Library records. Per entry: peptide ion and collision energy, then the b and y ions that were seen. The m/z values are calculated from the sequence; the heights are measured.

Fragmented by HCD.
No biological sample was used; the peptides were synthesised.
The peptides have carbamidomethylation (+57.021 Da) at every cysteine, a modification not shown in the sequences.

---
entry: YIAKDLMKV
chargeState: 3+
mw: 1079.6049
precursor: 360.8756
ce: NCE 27
mzs: [118.086,245.657,246.181,277.155,296.160,348.192,367.217,377.222,402.736,459.278,490.306,591.314,605.333,704.398,733.428,804.465]
intensities: [22.0,1.0,38.1,11.8,1.3,1.9,29.2,19.5,100.0,54.8,13.9,3.5,57.8,2.6,29.0,29.0]
annotation: ["y1","y4++","y2","b2","b5++","b3","y6++","y3","y7++","y8++","y4","b5","y5","b6","y6","y7"]

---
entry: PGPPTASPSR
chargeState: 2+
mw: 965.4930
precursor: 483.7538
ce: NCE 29
mzs: [155.081,175.119,252.134,349.187,358.190,359.204,406.717,435.227,446.236,517.273,618.321,715.373,812.426,869.448]
intensities: [13.0,2.4,3.5,2.0,4.1,1.0,100.0,5.2,3.7,2.7,4.0,23.5,3.6,10.5]
annotation: ["b2","y1","b3","b4","y7++","y3","y8++","y9++","y4","y5","y6","y7","y8","y9"]

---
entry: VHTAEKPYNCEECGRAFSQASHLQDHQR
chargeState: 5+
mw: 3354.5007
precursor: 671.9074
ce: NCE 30
mzs: [175.119,237.135,303.178,338.182,398.707,440.236,467.236,510.752,538.262,555.263,610.300,633.299,665.298,676.314,683.322,719.328,729.820,762.869,772.671,796.406,808.355,810.686,865.040,891.736,897.391,940.089]
intensities: [5.9,100.0,3.1,12.1,6.9,23.8,8.5,6.2,3.7,8.7,2.7,8.6,23.0,5.7,26.8,7.0,2.9,4.5,9.7,17.7,6.2,10.0,3.5,5.1,32.9,3.4]
annotation: ["y1","b2","y2","b3","y6++","y3","y7++","y8++","b5","y4","y10++","y16+++","b11++","y17+++","y5","y18+++","b12++","y13++","y19+++","y6","b21+++","y20+++","y21+++","b23+++","y22+++","y23+++"]